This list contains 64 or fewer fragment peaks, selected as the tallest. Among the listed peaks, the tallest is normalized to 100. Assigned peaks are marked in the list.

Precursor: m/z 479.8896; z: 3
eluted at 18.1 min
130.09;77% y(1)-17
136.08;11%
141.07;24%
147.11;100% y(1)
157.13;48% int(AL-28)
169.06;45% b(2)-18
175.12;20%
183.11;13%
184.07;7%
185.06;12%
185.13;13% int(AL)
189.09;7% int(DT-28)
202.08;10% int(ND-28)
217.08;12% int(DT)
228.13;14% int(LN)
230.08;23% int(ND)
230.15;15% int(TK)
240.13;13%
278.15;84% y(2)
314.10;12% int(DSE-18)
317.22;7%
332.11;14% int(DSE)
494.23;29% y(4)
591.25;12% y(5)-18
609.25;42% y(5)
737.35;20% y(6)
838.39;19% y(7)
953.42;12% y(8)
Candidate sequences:
* EGALNDTKDSEMK (0.99)
Modified residues: none | Elemental formula: C57H96N16O25S | Mass error: +1.1 ppm | Cleavages seen: 7 of 12 | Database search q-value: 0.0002 | Species: Equus caballus | Measured neutral mass: 1436.647 Da | Residues the ladder does not order: E1-N5, S10-E11

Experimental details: The sample was obtained from Equus caballus. The study profiles the equine synovial fluid proteome to find protein markers that separate septic from non-septic joint disease, and osteoarthritis from osteochondrosis. Synovial fluid from clinically diagnosed horses and from healthy abattoir joints was compared by label-free quantitative proteomics. The runs here cover the healthy, osteoarthritis and osteochondrosis groups. Sample conditions: material: synovial fluid; health: healthy; collection: post mortem, abattoir; extract: ProteoMiner low-abundance protein enrichment, on-bead tryptic digest. The proteins were cleaved with trypsin. Tandem mass spectra were obtained on Q Exactive.